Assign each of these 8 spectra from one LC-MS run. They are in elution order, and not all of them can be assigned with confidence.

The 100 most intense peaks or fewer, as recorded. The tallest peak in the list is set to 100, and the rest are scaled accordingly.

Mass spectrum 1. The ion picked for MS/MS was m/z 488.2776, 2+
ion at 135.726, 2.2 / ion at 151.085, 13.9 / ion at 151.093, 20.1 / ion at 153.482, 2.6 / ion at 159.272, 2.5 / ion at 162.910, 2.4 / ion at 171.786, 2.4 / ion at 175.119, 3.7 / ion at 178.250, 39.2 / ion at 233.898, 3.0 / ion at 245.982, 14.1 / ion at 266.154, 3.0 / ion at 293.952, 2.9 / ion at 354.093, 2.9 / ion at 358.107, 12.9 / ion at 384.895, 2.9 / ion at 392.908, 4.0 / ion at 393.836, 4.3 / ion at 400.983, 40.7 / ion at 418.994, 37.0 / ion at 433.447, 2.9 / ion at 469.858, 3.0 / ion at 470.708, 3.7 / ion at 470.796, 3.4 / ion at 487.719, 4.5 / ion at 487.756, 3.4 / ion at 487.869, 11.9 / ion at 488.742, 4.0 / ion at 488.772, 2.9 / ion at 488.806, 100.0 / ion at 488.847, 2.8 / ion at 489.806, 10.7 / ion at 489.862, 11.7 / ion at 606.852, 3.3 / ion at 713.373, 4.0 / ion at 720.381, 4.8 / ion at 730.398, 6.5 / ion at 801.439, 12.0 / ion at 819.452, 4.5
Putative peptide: RVNAAFAAR
Conf.: high
Chemical formula: C42H70N16O11
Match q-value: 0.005
Protein's organism: Homo sapiens
Peak identities:
175.12 → y1
720.38 → y7
819.45 → y8
730.40 → b7
801.44 → b8
713.37 → b7-NH3

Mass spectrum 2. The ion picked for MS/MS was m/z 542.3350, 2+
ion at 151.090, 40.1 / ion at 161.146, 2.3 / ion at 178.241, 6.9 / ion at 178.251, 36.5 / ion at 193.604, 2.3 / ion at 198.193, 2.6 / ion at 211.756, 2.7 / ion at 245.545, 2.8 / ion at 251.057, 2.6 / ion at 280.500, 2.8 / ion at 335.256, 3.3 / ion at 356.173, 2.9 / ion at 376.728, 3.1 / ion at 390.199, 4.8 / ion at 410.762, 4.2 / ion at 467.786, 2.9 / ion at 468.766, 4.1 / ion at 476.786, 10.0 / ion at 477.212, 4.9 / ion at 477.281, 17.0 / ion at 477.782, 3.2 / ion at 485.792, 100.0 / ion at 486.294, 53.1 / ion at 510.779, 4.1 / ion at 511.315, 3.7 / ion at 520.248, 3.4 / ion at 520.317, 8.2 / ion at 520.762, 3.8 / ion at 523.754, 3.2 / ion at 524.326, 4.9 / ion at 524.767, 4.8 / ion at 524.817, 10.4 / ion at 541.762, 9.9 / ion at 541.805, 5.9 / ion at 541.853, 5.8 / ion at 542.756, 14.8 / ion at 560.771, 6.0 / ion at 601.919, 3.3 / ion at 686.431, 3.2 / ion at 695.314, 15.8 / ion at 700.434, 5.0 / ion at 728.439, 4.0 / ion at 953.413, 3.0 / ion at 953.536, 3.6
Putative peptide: unassigned

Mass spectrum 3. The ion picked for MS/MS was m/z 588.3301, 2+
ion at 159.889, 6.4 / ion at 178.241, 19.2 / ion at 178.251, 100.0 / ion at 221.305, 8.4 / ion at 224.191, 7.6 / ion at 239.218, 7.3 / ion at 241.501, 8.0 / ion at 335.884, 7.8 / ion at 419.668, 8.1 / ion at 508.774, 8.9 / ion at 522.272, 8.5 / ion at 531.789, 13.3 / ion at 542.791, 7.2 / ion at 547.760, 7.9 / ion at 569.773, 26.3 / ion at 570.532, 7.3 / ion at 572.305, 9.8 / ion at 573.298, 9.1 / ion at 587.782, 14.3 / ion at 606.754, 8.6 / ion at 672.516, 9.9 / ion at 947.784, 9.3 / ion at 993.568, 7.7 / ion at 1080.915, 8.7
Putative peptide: none found

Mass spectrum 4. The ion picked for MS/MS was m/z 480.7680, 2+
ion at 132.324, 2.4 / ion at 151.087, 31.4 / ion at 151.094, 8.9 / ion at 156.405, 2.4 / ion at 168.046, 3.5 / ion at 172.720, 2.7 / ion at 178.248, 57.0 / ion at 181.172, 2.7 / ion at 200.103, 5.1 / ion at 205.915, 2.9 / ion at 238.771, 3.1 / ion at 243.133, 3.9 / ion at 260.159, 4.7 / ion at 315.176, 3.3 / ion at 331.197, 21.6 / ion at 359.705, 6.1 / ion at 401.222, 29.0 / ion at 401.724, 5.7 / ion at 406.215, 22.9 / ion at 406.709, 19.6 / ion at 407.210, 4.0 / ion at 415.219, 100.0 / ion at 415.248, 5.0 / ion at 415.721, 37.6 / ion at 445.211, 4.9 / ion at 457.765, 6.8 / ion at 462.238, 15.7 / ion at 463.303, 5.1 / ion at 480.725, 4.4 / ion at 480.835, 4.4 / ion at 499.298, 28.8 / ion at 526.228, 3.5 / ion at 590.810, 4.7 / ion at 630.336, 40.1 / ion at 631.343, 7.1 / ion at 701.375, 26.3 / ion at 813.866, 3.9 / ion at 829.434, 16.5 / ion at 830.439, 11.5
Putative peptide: SARAIMAQL
Conf.: high
Chemical formula: C40H73N13O12S
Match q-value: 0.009
Peak identities:
260.16 → y2
331.20 → y3
462.24 → y4
315.18 → b3
499.30 → b5
630.34 → b6
701.38 → b7
829.43 → b8
415.22 → b8^2
243.13 → y2-NH3
445.21 → y4-NH3
406.22 → b8-H2O^2
406.71 → b8-NH3^2
200.10 → internal AQ
407.21 → b8-NH3^2+i
415.72 → b8^2+i
631.34 → b6+i
830.44 → b8+i

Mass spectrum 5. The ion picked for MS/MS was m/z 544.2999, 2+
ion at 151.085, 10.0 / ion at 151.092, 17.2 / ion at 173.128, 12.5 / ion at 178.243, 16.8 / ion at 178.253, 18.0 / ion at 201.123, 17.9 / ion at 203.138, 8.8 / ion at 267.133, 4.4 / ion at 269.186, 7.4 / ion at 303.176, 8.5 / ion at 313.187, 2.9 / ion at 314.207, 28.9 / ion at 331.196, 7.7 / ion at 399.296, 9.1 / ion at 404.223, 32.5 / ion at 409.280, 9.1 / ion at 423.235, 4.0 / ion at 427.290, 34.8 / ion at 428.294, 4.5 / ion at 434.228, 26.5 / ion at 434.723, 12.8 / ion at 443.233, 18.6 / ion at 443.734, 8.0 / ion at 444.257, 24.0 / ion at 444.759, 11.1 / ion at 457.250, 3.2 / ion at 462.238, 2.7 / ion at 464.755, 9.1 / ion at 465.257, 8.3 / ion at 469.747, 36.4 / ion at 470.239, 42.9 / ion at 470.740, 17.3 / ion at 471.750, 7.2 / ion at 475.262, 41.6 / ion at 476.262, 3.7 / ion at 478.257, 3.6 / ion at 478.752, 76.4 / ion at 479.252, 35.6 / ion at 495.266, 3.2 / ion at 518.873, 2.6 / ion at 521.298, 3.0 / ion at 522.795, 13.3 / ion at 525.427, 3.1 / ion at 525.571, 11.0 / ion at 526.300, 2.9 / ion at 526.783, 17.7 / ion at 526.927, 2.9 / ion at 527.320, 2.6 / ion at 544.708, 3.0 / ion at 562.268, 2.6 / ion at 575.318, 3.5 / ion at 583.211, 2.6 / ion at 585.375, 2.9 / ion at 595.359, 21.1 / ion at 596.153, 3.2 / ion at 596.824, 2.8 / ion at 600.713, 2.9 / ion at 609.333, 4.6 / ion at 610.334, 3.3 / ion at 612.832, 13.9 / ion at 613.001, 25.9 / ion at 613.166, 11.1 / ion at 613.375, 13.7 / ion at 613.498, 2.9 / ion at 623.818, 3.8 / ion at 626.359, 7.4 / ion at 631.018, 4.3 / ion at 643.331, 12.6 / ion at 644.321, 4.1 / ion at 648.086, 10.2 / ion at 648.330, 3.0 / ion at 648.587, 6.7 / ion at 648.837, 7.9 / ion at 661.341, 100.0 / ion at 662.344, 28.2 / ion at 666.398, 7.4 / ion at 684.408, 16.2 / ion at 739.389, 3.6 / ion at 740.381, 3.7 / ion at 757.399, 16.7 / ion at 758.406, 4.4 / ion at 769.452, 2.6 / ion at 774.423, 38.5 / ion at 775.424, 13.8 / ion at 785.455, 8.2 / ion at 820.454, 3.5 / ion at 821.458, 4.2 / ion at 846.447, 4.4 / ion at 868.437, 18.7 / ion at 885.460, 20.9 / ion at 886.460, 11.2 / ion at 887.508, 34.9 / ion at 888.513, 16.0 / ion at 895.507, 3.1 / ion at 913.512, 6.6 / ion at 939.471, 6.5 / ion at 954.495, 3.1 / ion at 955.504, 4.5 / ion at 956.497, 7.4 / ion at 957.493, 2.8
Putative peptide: QIRDIMQAL
Conf.: very high
Chemical formula: C46H82N14O14S
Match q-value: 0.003
Protein's organism: Homo sapiens
Peak identities:
203.14 → y2
331.20 → y3
462.24 → y4
575.32 → y5
846.45 → y7
626.36 → b5
757.40 → b6
885.46 → b7
443.23 → b7^2
956.50 → b8
478.75 → b8^2
313.19 → y3-H2O
495.27 → b4-H2O
609.33 → b5-NH3
739.39 → b6-H2O
868.44 → b7-NH3
434.23 → b7-H2O^2
434.72 → b7-NH3^2
939.47 → b8-NH3
469.75 → b8-H2O^2
470.24 → b8-NH3^2
443.73 → b7^2+i
470.74 → b8-NH3^2+i
479.25 → b8^2+i
610.33 → b5-NH3+i
758.41 → b6+i
886.46 → b7+i
957.49 → b8+i
Probably mixed in: SILLWATQR (2+, m/z 544.32): b2 201.12, y2 303.18, b3 314.21, y3 404.22, b4 427.29, y4 475.26, y5 661.34, b6 684.41, y6 774.42, b7 785.46, y7 887.51, b8 913.51

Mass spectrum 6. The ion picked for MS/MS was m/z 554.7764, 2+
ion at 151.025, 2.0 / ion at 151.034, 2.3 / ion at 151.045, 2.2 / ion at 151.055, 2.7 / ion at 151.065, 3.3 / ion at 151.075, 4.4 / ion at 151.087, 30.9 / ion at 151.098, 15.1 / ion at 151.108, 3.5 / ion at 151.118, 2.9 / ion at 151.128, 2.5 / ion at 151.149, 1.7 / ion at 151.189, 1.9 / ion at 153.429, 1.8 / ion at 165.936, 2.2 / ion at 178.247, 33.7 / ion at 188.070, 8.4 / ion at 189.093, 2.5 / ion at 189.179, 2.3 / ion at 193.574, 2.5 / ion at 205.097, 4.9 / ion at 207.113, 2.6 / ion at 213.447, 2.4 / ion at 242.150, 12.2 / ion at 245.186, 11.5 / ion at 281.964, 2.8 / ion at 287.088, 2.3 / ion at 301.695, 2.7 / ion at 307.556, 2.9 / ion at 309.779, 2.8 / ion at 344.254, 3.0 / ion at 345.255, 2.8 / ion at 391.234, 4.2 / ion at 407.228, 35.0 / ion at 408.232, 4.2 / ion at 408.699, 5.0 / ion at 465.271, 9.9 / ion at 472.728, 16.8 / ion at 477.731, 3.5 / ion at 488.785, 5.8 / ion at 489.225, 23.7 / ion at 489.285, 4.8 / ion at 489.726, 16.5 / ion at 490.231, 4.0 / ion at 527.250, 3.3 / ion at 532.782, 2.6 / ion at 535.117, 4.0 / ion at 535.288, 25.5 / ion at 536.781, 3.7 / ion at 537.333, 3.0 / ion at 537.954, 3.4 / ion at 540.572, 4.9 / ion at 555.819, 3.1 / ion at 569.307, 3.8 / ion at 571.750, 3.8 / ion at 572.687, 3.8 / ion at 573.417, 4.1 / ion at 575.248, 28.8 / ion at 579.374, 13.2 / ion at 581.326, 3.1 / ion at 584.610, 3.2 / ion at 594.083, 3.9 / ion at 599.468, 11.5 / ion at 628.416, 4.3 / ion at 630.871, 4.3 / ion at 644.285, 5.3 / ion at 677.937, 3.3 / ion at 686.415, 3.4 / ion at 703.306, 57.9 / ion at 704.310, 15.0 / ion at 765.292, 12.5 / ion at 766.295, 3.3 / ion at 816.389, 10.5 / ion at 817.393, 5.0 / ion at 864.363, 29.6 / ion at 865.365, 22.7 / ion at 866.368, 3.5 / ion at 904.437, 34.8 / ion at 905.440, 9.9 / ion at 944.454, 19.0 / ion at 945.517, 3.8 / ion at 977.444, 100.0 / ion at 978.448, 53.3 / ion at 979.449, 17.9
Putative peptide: no reliable match

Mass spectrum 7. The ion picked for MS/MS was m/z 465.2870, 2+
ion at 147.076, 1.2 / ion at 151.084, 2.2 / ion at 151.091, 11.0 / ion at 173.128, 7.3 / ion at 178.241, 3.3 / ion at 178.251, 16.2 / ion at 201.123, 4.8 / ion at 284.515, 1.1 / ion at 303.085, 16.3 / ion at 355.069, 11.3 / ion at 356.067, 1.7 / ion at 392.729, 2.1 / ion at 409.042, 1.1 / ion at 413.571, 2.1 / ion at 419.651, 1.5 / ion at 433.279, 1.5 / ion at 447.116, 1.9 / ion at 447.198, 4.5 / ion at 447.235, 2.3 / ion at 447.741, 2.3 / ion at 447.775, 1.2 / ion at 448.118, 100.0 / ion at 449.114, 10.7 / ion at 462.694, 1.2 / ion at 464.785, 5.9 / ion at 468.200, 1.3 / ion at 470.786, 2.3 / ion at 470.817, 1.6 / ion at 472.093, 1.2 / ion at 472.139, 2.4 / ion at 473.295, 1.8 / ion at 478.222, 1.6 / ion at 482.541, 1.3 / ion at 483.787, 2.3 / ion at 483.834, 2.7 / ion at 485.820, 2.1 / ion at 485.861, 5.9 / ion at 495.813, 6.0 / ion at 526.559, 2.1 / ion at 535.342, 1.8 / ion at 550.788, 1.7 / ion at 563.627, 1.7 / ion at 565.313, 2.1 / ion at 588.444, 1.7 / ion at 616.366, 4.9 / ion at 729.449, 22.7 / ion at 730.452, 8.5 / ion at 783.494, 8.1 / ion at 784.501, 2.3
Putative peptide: unidentified

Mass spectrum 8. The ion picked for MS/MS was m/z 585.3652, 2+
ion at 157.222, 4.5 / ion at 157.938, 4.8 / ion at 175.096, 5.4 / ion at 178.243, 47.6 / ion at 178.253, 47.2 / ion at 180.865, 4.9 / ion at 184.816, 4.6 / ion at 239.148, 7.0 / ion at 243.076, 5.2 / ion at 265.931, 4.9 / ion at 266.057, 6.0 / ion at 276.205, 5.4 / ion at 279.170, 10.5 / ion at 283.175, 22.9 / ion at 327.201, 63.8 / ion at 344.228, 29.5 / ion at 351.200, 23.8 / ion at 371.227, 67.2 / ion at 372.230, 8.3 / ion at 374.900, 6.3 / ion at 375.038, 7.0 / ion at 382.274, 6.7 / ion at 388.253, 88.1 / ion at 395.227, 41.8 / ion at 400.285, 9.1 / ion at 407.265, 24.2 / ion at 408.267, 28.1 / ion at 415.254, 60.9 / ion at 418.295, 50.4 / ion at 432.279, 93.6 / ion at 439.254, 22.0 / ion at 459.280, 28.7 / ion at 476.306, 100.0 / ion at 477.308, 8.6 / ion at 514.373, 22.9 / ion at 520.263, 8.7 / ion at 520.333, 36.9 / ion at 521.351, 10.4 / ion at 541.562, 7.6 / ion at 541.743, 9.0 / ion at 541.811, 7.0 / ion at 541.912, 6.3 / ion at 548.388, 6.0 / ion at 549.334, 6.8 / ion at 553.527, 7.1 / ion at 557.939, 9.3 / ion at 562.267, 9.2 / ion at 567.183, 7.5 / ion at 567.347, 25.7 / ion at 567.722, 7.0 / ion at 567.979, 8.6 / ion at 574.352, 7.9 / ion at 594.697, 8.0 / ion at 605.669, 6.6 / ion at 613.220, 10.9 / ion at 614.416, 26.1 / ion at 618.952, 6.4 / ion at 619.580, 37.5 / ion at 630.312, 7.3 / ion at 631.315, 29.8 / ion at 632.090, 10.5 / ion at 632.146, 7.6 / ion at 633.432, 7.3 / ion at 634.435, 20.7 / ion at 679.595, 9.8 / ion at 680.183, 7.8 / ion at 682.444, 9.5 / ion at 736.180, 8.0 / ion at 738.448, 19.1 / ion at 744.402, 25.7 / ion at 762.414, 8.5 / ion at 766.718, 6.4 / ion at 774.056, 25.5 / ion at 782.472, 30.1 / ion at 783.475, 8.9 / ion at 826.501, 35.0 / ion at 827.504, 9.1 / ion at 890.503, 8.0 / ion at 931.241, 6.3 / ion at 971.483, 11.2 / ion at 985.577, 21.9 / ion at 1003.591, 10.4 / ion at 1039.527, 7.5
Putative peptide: none found

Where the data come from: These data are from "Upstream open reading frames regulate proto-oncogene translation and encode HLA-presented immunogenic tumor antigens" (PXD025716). In terms of species, the sample is from Homo sapiens. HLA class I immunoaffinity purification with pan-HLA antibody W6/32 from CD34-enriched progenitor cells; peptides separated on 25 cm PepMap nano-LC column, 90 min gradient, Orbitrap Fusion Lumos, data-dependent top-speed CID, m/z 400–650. The sample: material: CD34-enriched hematopoietic progenitor cells from mobilized blood; clinical group: benign (no hematological malignancy); extract: HLA class I peptides (W6/32 immunoaffinity); method: nano-LC-MS/MS, Orbitrap Fusion Lumos, CID, positive. Prep note: protease digestion skipped. MS2 fragmentation method: CID.